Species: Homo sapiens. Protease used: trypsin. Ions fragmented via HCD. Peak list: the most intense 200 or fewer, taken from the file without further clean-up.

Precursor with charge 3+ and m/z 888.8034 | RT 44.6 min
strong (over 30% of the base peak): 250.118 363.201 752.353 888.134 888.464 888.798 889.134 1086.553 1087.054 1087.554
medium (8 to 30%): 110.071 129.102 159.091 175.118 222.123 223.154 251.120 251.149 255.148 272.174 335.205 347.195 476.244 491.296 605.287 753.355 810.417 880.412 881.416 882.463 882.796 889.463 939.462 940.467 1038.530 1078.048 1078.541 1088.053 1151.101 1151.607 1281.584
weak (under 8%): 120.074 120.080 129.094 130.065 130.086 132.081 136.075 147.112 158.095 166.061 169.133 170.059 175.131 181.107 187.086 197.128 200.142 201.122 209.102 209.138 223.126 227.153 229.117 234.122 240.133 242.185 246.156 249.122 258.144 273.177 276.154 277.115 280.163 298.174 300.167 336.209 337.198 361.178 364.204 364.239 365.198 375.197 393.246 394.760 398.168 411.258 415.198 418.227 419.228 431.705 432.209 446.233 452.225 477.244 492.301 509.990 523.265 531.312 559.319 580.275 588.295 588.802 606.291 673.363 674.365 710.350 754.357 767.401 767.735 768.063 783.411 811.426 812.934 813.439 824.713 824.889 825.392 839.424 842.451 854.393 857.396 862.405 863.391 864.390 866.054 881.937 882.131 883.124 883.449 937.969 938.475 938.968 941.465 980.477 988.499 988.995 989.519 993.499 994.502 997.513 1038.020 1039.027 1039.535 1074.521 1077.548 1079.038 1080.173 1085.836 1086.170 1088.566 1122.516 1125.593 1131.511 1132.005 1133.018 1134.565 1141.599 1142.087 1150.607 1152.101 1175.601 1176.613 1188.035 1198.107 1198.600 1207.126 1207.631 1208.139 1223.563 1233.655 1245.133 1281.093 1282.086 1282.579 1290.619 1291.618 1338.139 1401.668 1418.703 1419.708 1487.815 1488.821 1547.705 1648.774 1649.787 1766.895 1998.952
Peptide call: IHLKPVTLLTEQDHVEHNLAAER as its M+1 isotope 90%
Modified residues: none
Molecular formula: C117H191N35O36
Cleavages seen: 19 of 22
Protein: Acetyl-coenzyme A thioesterase (ACOT12, Q8WYK0)
Residues: 121-143
Organism: Homo sapiens
Observed mass: 2663.388 Da (M+1 peak)
Order not fixed by the main ion series: I1-H2, A21-E22
Fragment matches: 110.07 immonium H, 158.10 y(1)-NH3, 175.12 y(1), 223.15 a(2), 251.15 b(2), 280.16 y(5)++, 298.17 int. PVT, 364.24 b(3), 375.20 y(3), 411.26 int. PVTL, 446.23 y(4), 559.32 y(5), 588.30 y(10)++, 588.80 y(10)++ 13C, 673.36 y(6), 674.37 y(6) 13C, 767.40 y(20)+++, 767.74 y(20)+++ 13C, 768.06 y(20)+++ 13C2, 810.42 y(7), 811.43 y(7) 13C, 813.44 b(14)++, 824.89 y(14)++, 825.39 y(14)++ 13C, 937.97 y(16)++, 938.48 y(16)++ 13C, 939.46 y(8), 940.47 y(8) 13C, 941.47 y(8) 13C2, 988.50 y(17)++, 989.00 y(17)++ 13C, 1038.02 y(18)++, 1038.53 y(9), 1039.54 y(9) 13C, 1077.55 y(19)-H2O++, 1078.05 y(19)-NH3++, 1078.54 y(19)-NH3++ 13C, 1079.04 y(19)-NH3++ 13C2, 1086.55 y(19)++, 1087.05 y(19)++ 13C, 1087.55 y(19)++ 13C2, 1088.05 y(19)++ 13C3, 1141.60 y(20)-H2O++, 1150.61 y(20)++, 1151.10 y(20)++ 13C, 1151.61 y(20)++ 13C2, 1152.10 y(20)++ 13C3, 1175.60 y(10), 1176.61 y(10) 13C, 1207.13 y(21)++, 1207.63 y(21)++ 13C, 1208.14 y(21)++ 13C2, 1290.62 y(11), 1291.62 y(11) 13C, 1401.67 y(12)-NH3, 1418.70 y(12), 1419.71 y(12) 13C, 1488.82 b(13), 1547.71 y(13), 1648.77 y(14), 1649.79 y(14) 13C